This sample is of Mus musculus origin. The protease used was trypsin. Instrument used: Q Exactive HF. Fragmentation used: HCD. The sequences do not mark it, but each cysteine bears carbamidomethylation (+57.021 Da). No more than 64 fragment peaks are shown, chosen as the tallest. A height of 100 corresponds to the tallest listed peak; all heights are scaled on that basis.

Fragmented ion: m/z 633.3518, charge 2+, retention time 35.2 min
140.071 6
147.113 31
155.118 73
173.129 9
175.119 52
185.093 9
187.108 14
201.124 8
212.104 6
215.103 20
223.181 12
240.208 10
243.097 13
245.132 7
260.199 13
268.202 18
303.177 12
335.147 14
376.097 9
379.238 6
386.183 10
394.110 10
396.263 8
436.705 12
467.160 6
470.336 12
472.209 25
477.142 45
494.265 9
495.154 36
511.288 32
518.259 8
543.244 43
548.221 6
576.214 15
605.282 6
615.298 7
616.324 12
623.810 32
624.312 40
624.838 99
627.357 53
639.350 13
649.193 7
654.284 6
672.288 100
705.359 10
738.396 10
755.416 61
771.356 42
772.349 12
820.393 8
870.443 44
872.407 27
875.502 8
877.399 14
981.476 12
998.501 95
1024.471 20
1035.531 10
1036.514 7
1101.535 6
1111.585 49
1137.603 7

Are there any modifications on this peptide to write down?
Yes. Reportable: an acetaldehyde adduct on the N-terminus.

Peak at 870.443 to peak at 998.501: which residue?
The gap comes to 128.058. The residue that fits is glutamine (Q), residue mass 128.059.

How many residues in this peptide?
It contains 10 residues.

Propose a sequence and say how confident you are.
[Delta:H(2)C(2)]-KLQDQPNIQR
Match confidence: 0.90

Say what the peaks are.
155.118 b1, 175.119 y1, 212.104 int. PN, 240.208 a2, 268.202 b2, 303.177 y2, 379.238 b3-NH3, 396.263 b3, 494.265 b4-NH3, 511.288 b4, 624.838 prec-NH3 2+, 627.357 y5, 639.350 b5, 738.396 y6-NH3, 755.416 y6, 870.443 y7, 981.476 y8-NH3, 998.501 y8, 1111.585 y9

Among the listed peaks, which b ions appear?
b1, b2, b3, b4 and b5.

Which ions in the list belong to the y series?
y1, y2, y5, y6, y7, y8 and y9.

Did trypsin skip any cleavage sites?
Yes: after K1 (1 in all).